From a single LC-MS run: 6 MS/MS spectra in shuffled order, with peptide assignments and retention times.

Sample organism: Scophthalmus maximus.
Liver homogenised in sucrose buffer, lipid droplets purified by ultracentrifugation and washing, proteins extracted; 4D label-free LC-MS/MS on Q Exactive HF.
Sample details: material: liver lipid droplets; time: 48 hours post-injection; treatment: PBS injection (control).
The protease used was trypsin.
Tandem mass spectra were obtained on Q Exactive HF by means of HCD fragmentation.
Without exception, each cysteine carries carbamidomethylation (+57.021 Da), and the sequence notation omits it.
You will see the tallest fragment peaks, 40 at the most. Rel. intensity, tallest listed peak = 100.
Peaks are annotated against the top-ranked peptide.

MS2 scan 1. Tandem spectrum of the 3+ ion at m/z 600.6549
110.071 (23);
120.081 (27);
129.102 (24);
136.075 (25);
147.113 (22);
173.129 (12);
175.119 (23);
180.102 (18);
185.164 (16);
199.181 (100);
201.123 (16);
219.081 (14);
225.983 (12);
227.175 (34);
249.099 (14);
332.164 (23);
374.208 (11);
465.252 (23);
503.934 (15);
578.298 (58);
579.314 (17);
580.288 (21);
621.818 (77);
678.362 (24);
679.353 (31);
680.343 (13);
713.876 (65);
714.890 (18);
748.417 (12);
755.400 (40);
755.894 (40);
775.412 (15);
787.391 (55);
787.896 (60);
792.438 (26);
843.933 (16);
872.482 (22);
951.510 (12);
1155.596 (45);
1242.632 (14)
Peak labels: y1 +R 175.119, y4 +QNY 580.288, y5 +V 679.353, y6 +L 792.438, y7++ +H 465.252, y9 +PE 1155.596, y9++ 578.298, y10 +S 1242.632, y10++ 621.818, y11++ +L 678.362, y12++ +A 713.876, y13++ +M[Oxidation] 787.391, y14++ +L 843.933, b2 +IL 227.175, b3 +M[Oxidation] 374.208, y6-NH3 775.412, y13-CH4SO++ 755.400, a2 199.181, internal-LS-CO 173.129, internal-LS 201.123, internal-M[Oxidation]A 219.081, internal-LM[Oxidation]A 332.164, H immonium 110.071, Y immonium 136.075, y13++ M+1 787.896
First choice: ILM[Oxidation]ALSPEHLVQNYR
Match probability: 0.99
Eluted at 43.3 min

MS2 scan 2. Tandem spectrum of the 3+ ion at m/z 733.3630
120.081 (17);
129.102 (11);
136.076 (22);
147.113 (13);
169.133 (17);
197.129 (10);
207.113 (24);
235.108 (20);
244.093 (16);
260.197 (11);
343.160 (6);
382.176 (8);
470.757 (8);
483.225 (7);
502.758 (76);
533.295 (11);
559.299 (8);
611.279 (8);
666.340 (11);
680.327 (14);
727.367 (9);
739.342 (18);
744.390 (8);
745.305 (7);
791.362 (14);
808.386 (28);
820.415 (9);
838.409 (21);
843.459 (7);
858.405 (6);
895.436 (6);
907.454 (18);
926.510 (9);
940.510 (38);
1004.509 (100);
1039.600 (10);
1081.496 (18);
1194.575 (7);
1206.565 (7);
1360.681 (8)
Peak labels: y1 +K 147.113, y2 +L 260.197, y5 +GSE 533.295, y6 +M[Oxidation] 680.327, y7 +Q 808.386, y8 +V 907.454, y9 +P 1004.509, y9++ 502.758, y10++ +L 559.299, y13 +GAD 1360.681, b2 +AY 235.108, b3 +F 382.176, b4 +T 483.225, b5 +Q 611.279, b6 +Q 739.342, b7 +V 838.409, b8 +G 895.436, b10 +AD 1081.496, b11 +L 1194.575, y1-H2O 129.102, y7-CH4SO 744.390, y7-NH3 791.362, y8-CH4SO 843.459, y9-CH4SO 940.510, y9-CH4SO++ 470.757, a2 207.113, parent-H2O+++ 727.367, internal-PV-CO 169.133, internal-PV 197.129, internal-GAD 244.093, internal-VGAD 343.160, F immonium 120.081, Y immonium 136.076
First choice: AYFTQQVGADLPVQM[Oxidation]GSELK
Match probability: 0.99
Eluted at 48.8 min

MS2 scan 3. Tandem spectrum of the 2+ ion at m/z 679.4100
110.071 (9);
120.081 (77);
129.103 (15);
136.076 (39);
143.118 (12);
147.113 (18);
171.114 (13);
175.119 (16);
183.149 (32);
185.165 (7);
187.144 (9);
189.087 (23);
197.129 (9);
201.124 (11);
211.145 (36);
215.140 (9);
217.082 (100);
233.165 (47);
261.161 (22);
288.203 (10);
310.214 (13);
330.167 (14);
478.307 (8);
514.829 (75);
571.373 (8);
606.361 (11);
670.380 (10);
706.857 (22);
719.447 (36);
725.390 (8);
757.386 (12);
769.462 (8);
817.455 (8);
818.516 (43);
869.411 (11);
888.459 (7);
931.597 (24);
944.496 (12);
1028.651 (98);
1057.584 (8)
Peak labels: y1 +K 147.113, y4 +AFL 478.307, y5 +Q 606.361, y6 +I 719.447, y7 +V 818.516, y8 +L 931.597, y9 +P 1028.651, y9++ 514.829, y10++ +L 571.373, b2 +SE 217.082, b3 +L 330.167, y1-H2O 129.103, a2 189.087, internal-LP-CO 183.149, internal-LP 211.145, internal-FL-CO 233.165, internal-FL 261.161, internal-PLV 310.214, F immonium 120.081
First choice: SELPLVIQAFLK
Match probability: 0.99
Eluted at 82.7 min

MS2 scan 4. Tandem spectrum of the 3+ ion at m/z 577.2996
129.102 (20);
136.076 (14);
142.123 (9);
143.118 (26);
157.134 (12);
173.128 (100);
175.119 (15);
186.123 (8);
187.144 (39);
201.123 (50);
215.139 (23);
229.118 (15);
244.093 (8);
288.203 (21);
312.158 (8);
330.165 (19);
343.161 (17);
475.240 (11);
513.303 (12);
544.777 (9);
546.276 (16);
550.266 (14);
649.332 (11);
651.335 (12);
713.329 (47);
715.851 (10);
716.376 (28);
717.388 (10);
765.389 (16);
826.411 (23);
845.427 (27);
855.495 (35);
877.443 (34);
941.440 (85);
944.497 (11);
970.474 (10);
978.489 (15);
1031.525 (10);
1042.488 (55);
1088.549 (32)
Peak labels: y1 +R 175.119, y3 +YH 475.240, y4 +A 546.276, y6 +GL 716.376, y7 +E 845.427, y8 +V 944.497, y9 +S 1031.525, y10 +G 1088.549, y10++ 544.777, y12++ +NV 651.335, y13++ +E 715.851, y14++ +V 765.389, b2 +TV 201.123, a2 173.128, internal-VEN 343.161, Y immonium 136.076
First choice: TVVENVGSVEGLAYHR
Match probability: 0.99
Apparently also in the isolation window: ITDLYM[Oxidation]DLR/2 at m/z 578.29, with b2 215.139, y2 288.203, b3 330.165, y4 550.266, y5 713.329, y6 826.411, y7 941.440, y8 1042.488
Eluted at 33.0 min

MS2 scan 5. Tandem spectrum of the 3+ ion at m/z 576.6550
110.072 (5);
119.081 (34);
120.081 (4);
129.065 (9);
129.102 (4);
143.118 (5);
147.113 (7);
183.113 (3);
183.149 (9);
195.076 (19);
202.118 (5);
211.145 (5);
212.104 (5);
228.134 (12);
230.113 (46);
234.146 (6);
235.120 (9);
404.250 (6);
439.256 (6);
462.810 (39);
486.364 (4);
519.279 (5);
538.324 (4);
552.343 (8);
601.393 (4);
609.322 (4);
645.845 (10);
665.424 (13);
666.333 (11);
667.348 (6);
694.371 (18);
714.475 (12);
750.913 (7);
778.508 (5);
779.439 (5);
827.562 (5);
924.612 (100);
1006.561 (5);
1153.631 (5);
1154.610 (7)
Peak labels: y1 +K 147.113, y2 +S 234.146, y4 +GL 404.250, y5 +D 519.279, y7 +LF 779.439, y9 +NL 1006.561, y10 +F 1153.631, y11++ +H 645.845, y12++ +P 694.371, y13++ +L 750.913, b2 +GA 129.065, b3 +V 228.134, y1-H2O 129.102, H immonium 110.072, F immonium 120.081
First choice: GAVLPHFNLLFDGLSK
Match probability: 0.99
Apparently also in the isolation window: TQPIIDILLK/2 at m/z 577.36, with b2 230.113, y4 486.364, y5 601.393, y6 714.475, y7 827.562, y8 924.612
Eluted at 72.0 min

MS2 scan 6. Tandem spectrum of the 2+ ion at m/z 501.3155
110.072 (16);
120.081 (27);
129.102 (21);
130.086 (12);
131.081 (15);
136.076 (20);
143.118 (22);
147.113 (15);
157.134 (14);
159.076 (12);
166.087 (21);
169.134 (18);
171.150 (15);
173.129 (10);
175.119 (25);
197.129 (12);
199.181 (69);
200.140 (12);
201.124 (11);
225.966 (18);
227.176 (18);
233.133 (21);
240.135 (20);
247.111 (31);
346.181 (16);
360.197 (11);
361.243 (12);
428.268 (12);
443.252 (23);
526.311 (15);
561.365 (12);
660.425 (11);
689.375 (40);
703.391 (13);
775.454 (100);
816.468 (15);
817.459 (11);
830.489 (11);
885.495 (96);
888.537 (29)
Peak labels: y1 +K 147.113, y3 +TI 361.243, y5 +TV 561.365, y6 +V 660.425, y7 +D 775.454, y8 +L 888.537, b2 +IL 227.176, y1-H2O 129.102, y1-NH3 130.086, a2 199.181
First choice: ILDVTVTIK
Match probability: 0.99
Eluted at 43.9 min